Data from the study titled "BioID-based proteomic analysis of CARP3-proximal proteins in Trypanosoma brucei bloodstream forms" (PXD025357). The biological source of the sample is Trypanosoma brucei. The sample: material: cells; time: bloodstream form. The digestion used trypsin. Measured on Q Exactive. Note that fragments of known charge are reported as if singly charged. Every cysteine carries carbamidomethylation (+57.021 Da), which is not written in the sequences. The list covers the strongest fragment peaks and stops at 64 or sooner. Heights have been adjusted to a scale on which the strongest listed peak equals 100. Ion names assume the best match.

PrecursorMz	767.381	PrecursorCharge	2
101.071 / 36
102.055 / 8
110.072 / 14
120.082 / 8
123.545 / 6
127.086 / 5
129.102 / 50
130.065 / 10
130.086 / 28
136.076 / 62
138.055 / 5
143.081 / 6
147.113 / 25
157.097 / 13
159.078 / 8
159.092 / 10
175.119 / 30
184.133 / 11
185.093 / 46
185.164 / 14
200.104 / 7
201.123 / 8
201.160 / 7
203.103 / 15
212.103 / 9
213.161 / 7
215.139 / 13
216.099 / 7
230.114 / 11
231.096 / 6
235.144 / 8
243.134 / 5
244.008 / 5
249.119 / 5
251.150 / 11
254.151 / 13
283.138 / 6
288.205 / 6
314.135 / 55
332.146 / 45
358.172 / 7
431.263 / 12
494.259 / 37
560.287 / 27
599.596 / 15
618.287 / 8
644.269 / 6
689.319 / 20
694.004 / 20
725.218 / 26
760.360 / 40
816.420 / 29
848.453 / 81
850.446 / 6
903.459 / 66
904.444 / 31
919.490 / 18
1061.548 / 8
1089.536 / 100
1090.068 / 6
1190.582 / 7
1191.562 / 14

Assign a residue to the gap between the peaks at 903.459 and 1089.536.
The peaks are 186.077 apart, matching tryptophan (W) with residue mass 186.079.

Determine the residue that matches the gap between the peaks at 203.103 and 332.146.
Observed 129.043, residue mass 129.043, matched to glutamate (E).

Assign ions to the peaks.
y1	147.113
y4	431.263
y8	816.420
y9	903.459
y10	1089.536
b2	203.103
b3	332.146
y1-18	129.102
y1-17	130.086
b2-18	185.093
b3-18	314.135
imm Q	101.071
imm E	102.055
imm W	159.092

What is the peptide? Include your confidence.
TTELWSGQAEGQVK
ID confidence: 0.99

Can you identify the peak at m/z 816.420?
m/z 816.420 is labelled y8, which refers to the last 8 residues (GQAEGQVK), charge 1+.